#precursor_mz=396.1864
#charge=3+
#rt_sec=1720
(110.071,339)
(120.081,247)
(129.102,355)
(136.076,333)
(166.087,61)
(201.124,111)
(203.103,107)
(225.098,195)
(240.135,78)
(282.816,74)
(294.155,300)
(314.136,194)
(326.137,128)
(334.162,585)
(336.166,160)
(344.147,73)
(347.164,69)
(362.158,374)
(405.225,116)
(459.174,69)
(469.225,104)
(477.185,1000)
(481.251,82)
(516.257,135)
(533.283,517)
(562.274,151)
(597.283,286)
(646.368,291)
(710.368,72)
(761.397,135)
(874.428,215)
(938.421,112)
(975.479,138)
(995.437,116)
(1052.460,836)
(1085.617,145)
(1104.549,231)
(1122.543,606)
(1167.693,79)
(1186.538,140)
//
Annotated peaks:
  166.087 y1 +F
  469.225 y3 +RM[+15.9949]
  597.283 y4 +Q
  710.368 y5 +L
  225.098 b2 +HS
  362.158 b3 +H
  477.185 b4 +D
  874.428 b7 +LQR
  405.225 y3-CH4SO
  533.283 y4-CH4SO
  646.368 y5-CH4SO
  761.397 y6-CH4SO
  344.147 b3-H2O
  459.174 b4-H2O
  334.162 a3
  1186.538 prec
  110.071 Imm-H
  120.081 Imm-F
Proposed sequence: HSHDLQRM[+15.9949]F (99%)
Modifications: oxidation on M8
Calculated mass: 1185.5349 Da
Precursor error: +2.1 ppm
Backbone bonds with an ion: 7 of 8
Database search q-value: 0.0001
Taxon: Homo sapiens

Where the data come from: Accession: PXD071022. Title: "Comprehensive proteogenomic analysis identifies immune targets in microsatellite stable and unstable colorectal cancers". The sample comes from Homo sapiens. Protease: none. The peptides were measured on Orbitrap Ascend.